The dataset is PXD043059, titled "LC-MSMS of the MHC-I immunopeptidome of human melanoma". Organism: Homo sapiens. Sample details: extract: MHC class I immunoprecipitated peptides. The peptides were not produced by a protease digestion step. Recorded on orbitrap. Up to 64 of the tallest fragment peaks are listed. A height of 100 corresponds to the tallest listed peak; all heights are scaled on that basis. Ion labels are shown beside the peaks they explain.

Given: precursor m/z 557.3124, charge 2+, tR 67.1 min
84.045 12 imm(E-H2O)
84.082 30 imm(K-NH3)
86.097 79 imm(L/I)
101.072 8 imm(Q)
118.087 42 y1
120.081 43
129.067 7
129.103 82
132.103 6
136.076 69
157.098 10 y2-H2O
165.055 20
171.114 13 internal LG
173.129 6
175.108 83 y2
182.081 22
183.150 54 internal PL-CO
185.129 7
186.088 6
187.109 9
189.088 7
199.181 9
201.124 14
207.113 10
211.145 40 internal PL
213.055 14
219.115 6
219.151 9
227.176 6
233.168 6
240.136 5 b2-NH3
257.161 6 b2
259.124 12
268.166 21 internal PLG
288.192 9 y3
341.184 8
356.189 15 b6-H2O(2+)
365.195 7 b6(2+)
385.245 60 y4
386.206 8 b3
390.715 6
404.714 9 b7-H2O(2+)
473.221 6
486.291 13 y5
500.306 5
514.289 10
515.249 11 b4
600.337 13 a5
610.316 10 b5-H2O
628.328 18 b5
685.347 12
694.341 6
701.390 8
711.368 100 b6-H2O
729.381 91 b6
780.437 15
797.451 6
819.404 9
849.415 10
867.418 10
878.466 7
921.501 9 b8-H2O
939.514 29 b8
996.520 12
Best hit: KQEELTPLGV
Match probability: 0.99
Not ruled out: none close
Mods: none
Chemical formula: C49H84N12O17
Calculated mass: 1112.6077 Da
Intensity explained: 62%
Bond coverage: 8 of 9
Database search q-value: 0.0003
Stretches of unproven order: K1-Q2